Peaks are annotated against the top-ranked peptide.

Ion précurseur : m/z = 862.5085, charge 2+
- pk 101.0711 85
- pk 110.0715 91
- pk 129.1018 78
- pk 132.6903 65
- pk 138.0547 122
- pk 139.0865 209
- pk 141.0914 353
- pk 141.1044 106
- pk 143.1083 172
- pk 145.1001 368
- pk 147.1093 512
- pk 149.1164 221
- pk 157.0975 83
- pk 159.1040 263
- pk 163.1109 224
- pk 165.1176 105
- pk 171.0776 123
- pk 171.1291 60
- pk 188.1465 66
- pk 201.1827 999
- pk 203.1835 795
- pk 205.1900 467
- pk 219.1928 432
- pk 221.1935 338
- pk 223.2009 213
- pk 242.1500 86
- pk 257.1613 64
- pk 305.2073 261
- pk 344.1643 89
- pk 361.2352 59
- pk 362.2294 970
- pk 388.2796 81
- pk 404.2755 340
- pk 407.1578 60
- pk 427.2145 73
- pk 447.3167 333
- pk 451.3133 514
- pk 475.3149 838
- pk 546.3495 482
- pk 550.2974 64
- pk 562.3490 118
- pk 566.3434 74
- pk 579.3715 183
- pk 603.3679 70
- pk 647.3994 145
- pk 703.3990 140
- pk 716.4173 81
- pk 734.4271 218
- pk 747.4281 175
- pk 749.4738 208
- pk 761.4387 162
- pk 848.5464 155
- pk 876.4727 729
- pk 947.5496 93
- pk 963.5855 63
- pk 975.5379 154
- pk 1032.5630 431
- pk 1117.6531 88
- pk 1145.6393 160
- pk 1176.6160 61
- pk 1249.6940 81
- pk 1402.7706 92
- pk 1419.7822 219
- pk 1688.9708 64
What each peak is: 451.3133 = y1; 579.3715 = y2; 749.4738 = y4; 848.5464 = y5; 963.5855 = y6; 1249.6940 = y9; 362.2294 = b1; 475.3149 = b2; 546.3495 = b3; 647.3994 = b4; 761.4387 = b5; 876.4727 = b6; 975.5379 = b7; 1032.5630 = b8; 1145.6393 = b9; 562.3490 = y2-NH3; 447.3167 = a2; 101.0711 = imm. Q
Call: (+304.21)-GIATNDVGIQK(+304.21) - 99%
Calculated mass: 1723.0090 Da
Share of listed intensity explained: 39%
Cleavages seen: 10 of 10
Source protein: Electron transfer flavoprotein-ubiquinone oxidoreductase (ETFDH, A0A452FRH5)
Species: Capra hircus
Precursor neutral mass: 1723.002 Da
Order not shown by the fragments: none

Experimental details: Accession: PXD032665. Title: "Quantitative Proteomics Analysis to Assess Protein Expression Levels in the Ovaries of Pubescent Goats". Source organism: Capra hircus. Conditions of this sample: strain: Anhui white goat; material: ovary; itraq mix: prepubertal and pubertal ovaries. Protein cleavage by trypsin. Instrument for these spectra: Q Exactive HF.